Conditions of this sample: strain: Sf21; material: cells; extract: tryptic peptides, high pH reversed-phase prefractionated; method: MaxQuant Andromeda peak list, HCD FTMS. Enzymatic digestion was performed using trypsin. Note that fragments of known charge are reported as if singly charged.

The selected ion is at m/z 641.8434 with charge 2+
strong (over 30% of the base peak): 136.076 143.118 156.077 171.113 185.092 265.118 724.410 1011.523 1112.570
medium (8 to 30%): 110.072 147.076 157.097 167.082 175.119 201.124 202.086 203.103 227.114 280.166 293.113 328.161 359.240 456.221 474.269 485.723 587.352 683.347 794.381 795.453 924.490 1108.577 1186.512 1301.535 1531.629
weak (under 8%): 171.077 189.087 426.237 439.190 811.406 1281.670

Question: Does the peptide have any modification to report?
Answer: No, none to report.

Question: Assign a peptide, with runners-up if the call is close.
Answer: AVTSEAHLDALR
Estimated confidence: secure, 99%

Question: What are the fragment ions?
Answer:
* 110.072 = H immonium
* 143.118 = a2
* 171.077 = internal TS-H2O
* 171.113 = b2
* 175.119 = y1
* 189.087 = internal TS
* 201.124 = internal VT
* 359.240 = y3
* 474.269 = y4
* 587.352 = y5
* 724.410 = y6
* 795.453 = y7
* 924.490 = y8
* 1011.523 = y9
* 1112.570 = y10

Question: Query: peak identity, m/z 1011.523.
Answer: m/z 1011.523: y9, the last 9 residues (SEAHLDALR), charge 1+.

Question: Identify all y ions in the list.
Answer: y1, y3, y4, y5, y6, y7, y8, y9 and y10.